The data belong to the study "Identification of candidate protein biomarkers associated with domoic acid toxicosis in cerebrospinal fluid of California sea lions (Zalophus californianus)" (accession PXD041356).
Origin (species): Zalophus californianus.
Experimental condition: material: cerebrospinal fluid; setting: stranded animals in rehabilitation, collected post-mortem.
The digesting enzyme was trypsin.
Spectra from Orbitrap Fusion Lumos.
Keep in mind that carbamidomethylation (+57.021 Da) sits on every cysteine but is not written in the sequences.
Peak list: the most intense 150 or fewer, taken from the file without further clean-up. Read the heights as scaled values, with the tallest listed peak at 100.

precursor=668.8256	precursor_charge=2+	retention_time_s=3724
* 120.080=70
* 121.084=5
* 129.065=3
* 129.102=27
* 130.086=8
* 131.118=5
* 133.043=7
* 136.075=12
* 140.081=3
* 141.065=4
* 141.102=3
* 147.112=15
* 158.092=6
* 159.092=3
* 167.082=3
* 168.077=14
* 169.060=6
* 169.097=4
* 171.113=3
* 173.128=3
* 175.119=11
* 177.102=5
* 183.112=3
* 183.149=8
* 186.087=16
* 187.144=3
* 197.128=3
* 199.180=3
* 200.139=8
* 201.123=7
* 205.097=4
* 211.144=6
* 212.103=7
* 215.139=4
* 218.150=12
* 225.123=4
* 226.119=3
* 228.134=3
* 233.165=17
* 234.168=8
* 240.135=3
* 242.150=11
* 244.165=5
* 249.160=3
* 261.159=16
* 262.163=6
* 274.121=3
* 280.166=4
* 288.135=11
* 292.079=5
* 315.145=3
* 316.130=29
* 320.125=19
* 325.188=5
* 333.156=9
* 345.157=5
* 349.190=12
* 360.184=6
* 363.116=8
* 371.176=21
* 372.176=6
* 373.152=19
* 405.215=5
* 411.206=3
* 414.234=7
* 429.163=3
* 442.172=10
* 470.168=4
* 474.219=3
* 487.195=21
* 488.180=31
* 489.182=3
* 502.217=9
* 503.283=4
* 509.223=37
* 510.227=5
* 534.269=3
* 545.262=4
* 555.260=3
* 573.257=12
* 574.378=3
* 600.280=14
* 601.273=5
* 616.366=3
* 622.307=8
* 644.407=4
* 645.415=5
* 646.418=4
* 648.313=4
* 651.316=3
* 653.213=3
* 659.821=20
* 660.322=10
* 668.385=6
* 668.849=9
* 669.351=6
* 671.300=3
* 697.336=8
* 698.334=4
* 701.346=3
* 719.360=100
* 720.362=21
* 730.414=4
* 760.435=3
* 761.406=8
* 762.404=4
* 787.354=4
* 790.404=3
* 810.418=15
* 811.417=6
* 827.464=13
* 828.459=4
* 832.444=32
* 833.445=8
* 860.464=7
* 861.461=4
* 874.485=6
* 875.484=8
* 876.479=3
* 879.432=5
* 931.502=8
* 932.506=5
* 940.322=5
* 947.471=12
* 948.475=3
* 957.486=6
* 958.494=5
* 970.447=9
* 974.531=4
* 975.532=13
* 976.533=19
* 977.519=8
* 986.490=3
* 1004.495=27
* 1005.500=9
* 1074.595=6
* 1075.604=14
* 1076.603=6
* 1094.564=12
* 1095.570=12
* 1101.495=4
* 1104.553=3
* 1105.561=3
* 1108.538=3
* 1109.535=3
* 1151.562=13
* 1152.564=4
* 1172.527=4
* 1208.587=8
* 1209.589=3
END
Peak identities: 147.112 y1 | 218.150 y2 | 349.190 y3 | 509.223 y4 | 622.307 y5 | 719.360 y6 | 360.184 y6^2 | 832.444 y7 | 947.471 y8 | 1004.495 y9 | 1151.562 y10 | 1208.587 y11 | 186.087 b2 | 333.156 b3 | 129.102 y1-18 | 130.086 y1-17 | 200.139 y2-18 | 201.123 y2-17 | 986.490 y9-18 | 168.077 b2-18 | 169.060 b2-17 | 315.145 b3-18 | 316.130 b3-17 | 373.152 b4-17 | 487.195 b5-18 | 488.180 b5-17 | 600.280 b6-18 | 697.336 b7-18 | 810.418 b8-18 | 970.447 b9-18 | 1101.495 b10-18 | 1172.527 b11-18 | 158.092 a2 | 659.821 precursor-18^2 | 177.102 int(GF-28) | 183.149 int(LP-28) | 205.097 int(GF) | 211.144 int(LP) | 274.121 int(IC) | 292.079 int(CM) | 320.125 int(FGD) | 363.116 int(CMA) | 371.176 int(PIC) | 502.217 int(PICM) | 573.257 int(PICMA) | 120.080 immonium F | 133.043 immonium C(cam) | 121.084 immonium F+i | 372.176 int(PIC)+i | 489.182 b5-17+i | 510.227 y4+i | 660.322 precursor-18^2+i | 698.334 b7-18+i | 720.362 y6+i | 811.417 b8-18+i | 833.445 y7+i | 948.475 y8+i | 1005.500 y9+i | 1152.564 y10+i | 1209.589 y11+i
Interpretation: QGFGDLPICMAK, probability 99%
Calculated mass: 1335.6315 Da
Intensity explained: 62%
From protein: C-1-tetrahydrofolate synthase, cytoplasmic (MTHFD1, A0A6J2B377)
Residues: 855-866
Observed mass: 1335.637 Da
Residues whose order the peaks leave open: none
Looks chimeric with: TKPTDDELFFIYSHYK/3 at m/z 668.67, with 534.269 y4 | 787.354 b7 | 957.486 y7 | 1104.553 y8